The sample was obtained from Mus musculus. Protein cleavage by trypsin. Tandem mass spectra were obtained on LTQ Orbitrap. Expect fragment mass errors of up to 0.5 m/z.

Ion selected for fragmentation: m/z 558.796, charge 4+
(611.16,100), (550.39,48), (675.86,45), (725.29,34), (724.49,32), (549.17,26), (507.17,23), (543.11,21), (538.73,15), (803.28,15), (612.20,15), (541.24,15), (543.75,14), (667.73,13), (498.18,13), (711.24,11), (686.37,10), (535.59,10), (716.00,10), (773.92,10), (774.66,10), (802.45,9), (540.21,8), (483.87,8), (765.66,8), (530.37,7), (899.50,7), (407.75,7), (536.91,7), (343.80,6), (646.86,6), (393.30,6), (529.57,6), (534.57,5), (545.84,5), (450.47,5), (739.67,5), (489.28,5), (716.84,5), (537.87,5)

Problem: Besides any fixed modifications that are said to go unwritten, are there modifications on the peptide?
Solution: Yep: oxidation on M5 and oxidation on M19.

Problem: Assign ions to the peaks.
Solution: 611.16 [y11^2+], 667.73 [y12^2+ +L], 724.49 [y13^2+ +N], 773.92 [y14^2+ +V], 802.45 [y15^2+ +G], 675.86 [y19^3+], 530.37 [b5], 686.37 [b7 +VG], 343.80 [b7^2+], 393.30 [b8^2+ +V], 899.50 [b9 +N], 507.17 [b10^2+ +L], 535.59 [y15^3+ or y4]

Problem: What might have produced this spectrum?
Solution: AHSSM(ox)VGVNLPQKAGGFLM(ox)KK [very strong]

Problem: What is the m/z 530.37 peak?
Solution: What appears at m/z 530.37 is b5, namely the first 5 residues (AHSSM), charge 1+.

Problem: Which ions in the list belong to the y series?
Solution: y11, y12, y13, y14, y15 and y19.

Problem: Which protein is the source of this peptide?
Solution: Phosphoglycerate kinase 1 (Pgk1, P09411), residues 172 to 192.